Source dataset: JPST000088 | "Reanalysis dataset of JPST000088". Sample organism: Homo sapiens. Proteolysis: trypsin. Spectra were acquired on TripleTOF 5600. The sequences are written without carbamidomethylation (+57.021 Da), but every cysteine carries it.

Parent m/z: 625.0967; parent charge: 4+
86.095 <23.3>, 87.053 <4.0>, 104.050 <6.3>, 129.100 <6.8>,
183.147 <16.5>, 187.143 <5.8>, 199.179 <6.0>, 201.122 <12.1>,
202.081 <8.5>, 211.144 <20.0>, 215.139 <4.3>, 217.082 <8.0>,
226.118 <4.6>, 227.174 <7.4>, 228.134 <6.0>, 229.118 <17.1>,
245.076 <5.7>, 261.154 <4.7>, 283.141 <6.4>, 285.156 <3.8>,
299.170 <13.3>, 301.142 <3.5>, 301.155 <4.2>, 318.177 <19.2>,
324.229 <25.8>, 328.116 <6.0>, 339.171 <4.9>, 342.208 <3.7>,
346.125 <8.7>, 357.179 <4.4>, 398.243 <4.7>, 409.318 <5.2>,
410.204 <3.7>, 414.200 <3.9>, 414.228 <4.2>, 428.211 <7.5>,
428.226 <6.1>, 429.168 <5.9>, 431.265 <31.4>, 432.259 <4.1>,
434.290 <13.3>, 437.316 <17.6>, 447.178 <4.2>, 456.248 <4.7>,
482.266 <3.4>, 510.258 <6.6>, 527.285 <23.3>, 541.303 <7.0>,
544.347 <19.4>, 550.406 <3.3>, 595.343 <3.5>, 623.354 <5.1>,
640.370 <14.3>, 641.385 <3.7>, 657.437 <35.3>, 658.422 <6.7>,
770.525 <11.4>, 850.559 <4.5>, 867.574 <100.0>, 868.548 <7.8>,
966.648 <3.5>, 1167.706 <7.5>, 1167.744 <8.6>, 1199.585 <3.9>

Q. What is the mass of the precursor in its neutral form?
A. Neutral mass = 4 × (m/z − 1.00728) = 2496.358 Da.

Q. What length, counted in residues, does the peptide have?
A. Residue count: 23.

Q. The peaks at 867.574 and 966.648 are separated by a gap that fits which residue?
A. Gap: 99.074 | Match: valine (V) | Residue mass: 99.068

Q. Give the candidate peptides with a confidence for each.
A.
- VELNALMTDETISNVPILILGNK (high, 99%)

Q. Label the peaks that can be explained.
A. {"L/I immonium": 86.10, "M immonium": 104.05, "a2": 201.12, "int PI": 211.14, "int TI": 215.14, "int TD": 217.08, "int LN": 228.13, "b2": 229.12, "int DE": 245.08, "y2": 261.15, "int LGN": 285.16, "y3-17": 301.16, "y3": 318.18, "int PIL": 324.23, "int TDE-18": 328.12, "int ELN-18": 339.17, "b3": 342.21, "int TDE": 346.13, "int ELN": 357.18, "int ILGN": 398.24, "y4-17": 414.23, "y4": 431.27, "y8^2+": 434.29, "int PILI": 437.32, "int TDET": 447.18, "b4": 456.25, "b5-17": 510.26, "b5": 527.29, "y5": 544.35, "b6-17": 623.35, "b6": 640.37, "y6": 657.44, "y7": 770.53, "y8-17": 850.56, "y8": 867.57, "y9": 966.65, "y11": 1167.71, "b11-18": 1199.59}

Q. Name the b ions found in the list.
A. b2, b3, b4, b5 and b6.

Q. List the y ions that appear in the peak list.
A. y2, y3, y4, y5, y6, y7, y8, y9 and y11.

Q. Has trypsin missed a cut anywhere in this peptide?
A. The peptide contains none.